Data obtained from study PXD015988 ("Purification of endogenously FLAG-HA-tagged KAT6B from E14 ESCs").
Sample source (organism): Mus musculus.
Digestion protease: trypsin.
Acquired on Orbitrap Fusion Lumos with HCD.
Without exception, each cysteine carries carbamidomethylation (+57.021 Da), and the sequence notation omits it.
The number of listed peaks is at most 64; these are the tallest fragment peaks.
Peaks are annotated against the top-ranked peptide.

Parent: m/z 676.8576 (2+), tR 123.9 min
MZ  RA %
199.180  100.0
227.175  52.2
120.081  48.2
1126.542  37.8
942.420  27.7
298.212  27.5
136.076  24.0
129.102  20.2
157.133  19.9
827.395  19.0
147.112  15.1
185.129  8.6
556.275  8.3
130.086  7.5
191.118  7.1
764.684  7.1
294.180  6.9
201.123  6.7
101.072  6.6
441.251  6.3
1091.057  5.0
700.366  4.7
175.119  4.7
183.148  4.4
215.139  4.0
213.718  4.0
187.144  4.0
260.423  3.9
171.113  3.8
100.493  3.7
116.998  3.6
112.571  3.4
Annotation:
y1+ 147.11
y2+ 294.18
y3+ 441.25
y4+ 556.28
y7+ 827.40
y8+ 942.42
y10+ 1126.54
b2+ 227.18
b3+ 298.21
y1-H2O+ 129.10
y1-NH3+ 130.09
a2+ 199.18
IA-CO internal 157.13
IA internal 185.13
F immonium 120.08
Peptide call: LIALDAAEDFFK (confident, 99%)
Mods: none
Theoretical neutral mass: 1351.7024 Da
Mass error: -1.3 ppm
Intensity explained: 80%
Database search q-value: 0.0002
Protein's organism: Mus musculus
Neutral mass: 1351.701 Da
Residues the ladder does not order: A6-E8